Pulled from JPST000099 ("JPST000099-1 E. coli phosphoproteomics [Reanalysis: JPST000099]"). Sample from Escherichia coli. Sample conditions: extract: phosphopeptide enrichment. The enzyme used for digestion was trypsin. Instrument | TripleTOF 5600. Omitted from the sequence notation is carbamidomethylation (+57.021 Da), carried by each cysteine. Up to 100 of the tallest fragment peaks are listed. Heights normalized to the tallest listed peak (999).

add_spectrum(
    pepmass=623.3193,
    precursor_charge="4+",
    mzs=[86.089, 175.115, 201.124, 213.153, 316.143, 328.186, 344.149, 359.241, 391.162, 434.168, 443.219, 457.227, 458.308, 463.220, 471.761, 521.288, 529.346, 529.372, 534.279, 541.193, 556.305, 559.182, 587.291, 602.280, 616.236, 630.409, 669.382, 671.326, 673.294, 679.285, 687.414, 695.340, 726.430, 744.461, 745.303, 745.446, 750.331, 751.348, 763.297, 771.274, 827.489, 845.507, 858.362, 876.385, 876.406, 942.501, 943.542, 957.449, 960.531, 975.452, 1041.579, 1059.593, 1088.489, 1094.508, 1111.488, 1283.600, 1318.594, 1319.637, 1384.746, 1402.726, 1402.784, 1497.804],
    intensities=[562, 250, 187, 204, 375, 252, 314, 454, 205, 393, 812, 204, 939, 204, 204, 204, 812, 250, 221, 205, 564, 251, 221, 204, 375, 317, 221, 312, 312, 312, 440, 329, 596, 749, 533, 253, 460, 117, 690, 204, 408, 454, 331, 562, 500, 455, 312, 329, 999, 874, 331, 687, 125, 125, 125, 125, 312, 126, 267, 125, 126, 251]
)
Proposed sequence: AEGDGEGFIVIDDLVDTGGTAVAIR (confidence 90%)
Elemental formula: C107H172N28O40
Intensity explained: 56%
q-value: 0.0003
Protein: Xanthine-guanine phosphoribosyltransferase (gpt, P0A9M6)
Species: Escherichia coli
Precursor neutral mass: 2489.248 Da
Order taken from the database: A1-G7, T17-G18, A23-R25
What each peak is:
344.149,int IDD
359.241,y3
391.162,int GEGF
443.219,int VIDD
458.308,y4
471.761,y10-18(2+)
521.288,y11-18(2+)
529.346,y5
541.193,b6-18
616.236,b7
630.409,y6
687.414,y7
726.430,y8-18
763.297,b8
827.489,y9-18
845.507,y9
858.362,b9-18
876.385,b9
942.501,y10-18
957.449,b10-18
960.531,y10
975.452,b10
1041.579,y11-18
1059.593,y11
1318.594,b13
1402.726,y14
1497.804,y15-18